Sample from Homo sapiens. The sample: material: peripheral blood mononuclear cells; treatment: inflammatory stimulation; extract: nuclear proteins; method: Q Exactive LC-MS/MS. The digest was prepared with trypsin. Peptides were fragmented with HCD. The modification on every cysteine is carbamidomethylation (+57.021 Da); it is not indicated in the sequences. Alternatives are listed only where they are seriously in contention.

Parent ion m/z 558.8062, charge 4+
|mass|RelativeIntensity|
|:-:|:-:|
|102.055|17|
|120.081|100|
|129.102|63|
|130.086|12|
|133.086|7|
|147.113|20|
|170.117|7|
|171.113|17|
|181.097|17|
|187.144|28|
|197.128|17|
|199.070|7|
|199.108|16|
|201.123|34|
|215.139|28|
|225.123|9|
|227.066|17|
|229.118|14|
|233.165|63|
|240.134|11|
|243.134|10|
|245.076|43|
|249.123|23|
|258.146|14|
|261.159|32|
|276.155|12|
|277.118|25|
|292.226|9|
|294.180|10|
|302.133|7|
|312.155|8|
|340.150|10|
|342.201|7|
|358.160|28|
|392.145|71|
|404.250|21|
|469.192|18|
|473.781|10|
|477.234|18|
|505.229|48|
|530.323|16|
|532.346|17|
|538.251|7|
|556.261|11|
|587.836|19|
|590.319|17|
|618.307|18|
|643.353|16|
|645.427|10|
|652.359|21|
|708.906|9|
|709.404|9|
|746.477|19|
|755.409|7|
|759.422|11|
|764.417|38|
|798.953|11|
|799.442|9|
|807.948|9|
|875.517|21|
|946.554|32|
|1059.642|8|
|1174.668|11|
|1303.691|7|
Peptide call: IFEDIPTLEDLAETLKKEK (0.99)
Modifications: none; Theoretical neutral mass: 2231.1937 Da; Precursor mass error: +0.9 ppm; Bond coverage: 16 of 18; From protein: Gamma-interferon-inducible protein 16 (IFI16, Q16666); Neutral mass: 2231.196 Da; Order taken from the database: I1-F2, E3-D4
Fragment ions: 102.055 = imm. E, 120.081 = imm. F, 129.102 = y1-H2O, 130.086 = y1-NH3, 147.113 = y1, 171.113 = int. PT-CO, 181.097 = int. PT-H2O, 187.144 = int. TL-CO, 197.128 = int. TL-H2O, 199.108 = int. PT, 201.123 = int. DI-CO, 215.139 = int. TL, 225.123 = int. LE-H2O, 227.066 = int. ED-H2O, 229.118 = int. DI, 233.165 = a2, 243.134 = int. LE, 245.076 = int. ED, 249.123 = int. FE-CO, 258.146 = y2-H2O, 261.159 = b2, 276.155 = y2, 277.118 = int. FE, 302.133 = int. AET, 340.150 = int. EDI-H2O, 358.160 = int. EDI, 392.145 = int. FED, 404.250 = y3, 473.781 = y8 2+, 477.234 = a4, 505.229 = b4, 530.323 = y9 2+, 532.346 = y4, 556.261 = int. PTLED, 587.836 = y10 2+, 590.319 = a5, 618.307 = b5, 643.353 = y11-H2O 2+, 645.427 = y5, 652.359 = y11 2+, 708.906 = y12 2+, 709.404 = y12 2+ isotope, 746.477 = y6, 759.422 = y13 2+, 798.953 = y14-H2O 2+, 799.442 = y14-NH3 2+, 807.948 = y14 2+, 875.517 = y7, 946.554 = y8, 1059.642 = y9, 1174.668 = y10